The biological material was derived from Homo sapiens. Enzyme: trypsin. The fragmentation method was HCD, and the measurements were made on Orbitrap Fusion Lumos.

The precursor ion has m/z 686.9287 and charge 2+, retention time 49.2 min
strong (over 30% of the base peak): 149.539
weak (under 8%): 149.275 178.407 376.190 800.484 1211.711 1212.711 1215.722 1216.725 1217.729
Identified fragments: 800.484 (b5+)
Best match: [TMTpro]-GPVLEVIVSR
Match confidence: 0.60
Close rivals: none
Precursor neutral mass: 1371.843 Da